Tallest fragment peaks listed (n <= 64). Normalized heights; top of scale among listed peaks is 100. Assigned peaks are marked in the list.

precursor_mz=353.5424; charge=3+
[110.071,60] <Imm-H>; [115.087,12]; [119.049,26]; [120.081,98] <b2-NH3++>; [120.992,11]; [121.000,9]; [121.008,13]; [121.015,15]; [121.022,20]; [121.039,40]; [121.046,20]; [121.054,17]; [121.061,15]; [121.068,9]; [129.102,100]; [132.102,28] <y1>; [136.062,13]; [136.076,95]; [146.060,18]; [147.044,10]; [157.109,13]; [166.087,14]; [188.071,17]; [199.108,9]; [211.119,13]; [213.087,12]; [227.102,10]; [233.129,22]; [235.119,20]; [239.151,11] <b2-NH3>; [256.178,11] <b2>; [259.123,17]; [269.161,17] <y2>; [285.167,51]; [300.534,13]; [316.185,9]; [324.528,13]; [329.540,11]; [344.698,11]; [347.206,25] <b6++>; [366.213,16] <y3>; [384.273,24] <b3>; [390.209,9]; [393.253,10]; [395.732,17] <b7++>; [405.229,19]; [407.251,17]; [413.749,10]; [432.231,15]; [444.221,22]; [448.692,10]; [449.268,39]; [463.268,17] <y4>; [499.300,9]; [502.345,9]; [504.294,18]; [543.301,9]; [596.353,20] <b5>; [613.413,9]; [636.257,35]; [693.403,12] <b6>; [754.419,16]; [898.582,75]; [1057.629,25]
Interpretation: RVKPDPPHI (0.99)
Error: +2.0 ppm
Bonds covered: 6 of 8
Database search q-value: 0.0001
Protein match: Interleukin-13 receptor subunit alpha-1 (IL13RA1, P78552)
Organism: Homo sapiens
Measured neutral mass: 1057.605 Da
Residues the ladder does not order: R1-V2, P4-D5

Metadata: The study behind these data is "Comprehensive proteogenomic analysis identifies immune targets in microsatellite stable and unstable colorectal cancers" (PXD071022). The analysed material came from Homo sapiens. Recorded for this sample: material: primary tumor tissue (colon); clinical group: colorectal adenocarcinoma; extract: HLA class I peptides (W6/32 immunoprecipitation). The analysis was done without digesting the sample with a protease. Mass spectrometer: Orbitrap Ascend.